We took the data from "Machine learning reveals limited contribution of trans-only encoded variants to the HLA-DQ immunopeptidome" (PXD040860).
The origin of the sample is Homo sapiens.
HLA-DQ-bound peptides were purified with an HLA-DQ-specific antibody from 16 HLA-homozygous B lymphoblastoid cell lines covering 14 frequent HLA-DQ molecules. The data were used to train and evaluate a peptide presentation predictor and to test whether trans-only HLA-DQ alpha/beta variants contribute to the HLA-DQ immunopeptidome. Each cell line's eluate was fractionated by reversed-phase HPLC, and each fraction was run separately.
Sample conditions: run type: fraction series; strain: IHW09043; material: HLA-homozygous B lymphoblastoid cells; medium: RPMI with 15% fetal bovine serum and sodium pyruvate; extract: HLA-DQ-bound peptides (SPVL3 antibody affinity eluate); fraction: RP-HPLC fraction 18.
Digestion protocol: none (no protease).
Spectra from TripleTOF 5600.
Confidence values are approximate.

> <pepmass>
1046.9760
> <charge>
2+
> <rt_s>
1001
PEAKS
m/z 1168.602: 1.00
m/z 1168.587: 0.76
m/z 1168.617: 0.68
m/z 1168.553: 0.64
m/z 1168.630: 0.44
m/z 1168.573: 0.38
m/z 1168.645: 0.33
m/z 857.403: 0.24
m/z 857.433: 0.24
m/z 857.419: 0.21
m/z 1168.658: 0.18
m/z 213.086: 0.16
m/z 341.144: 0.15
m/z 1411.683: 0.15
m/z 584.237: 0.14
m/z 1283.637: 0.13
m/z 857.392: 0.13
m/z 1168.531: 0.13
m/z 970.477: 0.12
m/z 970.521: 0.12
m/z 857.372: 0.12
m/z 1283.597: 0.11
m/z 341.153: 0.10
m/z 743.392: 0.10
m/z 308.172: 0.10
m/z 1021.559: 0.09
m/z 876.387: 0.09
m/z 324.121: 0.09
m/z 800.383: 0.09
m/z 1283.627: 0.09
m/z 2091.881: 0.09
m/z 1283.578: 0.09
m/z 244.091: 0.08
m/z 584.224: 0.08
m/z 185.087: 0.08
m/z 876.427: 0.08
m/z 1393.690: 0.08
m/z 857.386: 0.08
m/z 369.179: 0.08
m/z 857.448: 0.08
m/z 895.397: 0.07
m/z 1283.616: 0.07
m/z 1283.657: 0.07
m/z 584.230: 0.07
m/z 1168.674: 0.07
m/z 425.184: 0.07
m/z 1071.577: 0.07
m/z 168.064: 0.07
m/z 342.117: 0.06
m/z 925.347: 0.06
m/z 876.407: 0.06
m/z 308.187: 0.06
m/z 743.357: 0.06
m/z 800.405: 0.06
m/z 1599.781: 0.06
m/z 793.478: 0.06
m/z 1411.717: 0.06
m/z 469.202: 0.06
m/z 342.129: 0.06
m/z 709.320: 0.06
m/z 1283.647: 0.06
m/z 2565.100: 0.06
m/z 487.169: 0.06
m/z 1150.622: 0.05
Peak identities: y7 = 743.357 | y8 = 800.383 | y9 = 857.419 | y10 = 970.477 | y12 = 1168.602 | y13 = 1283.627 | y14 = 1411.683 | y17^2 = 876.407 | b2 = 213.086 | b3 = 342.129 | b8 = 925.347 | y14-H2O = 1393.690 | b3-H2O = 324.121 | internal-PDQ = 341.144 | internal-PDQQ = 469.202 | internal-PDQQD = 584.230
Candidate sequences:
1. DPEPDQQDPTLGGPARAAEE: 90%
Modifications: none
Molecular formula: C86H133N25O36
Theoretical neutral mass: 2091.9345 Da
Error: +1.4 ppm
Share of listed intensity explained: 26%
Cleavages seen: 9 of 19
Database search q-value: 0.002
Residues whose order the peaks leave open: D1-P2, P4-Q6, P9-T10, P14-E20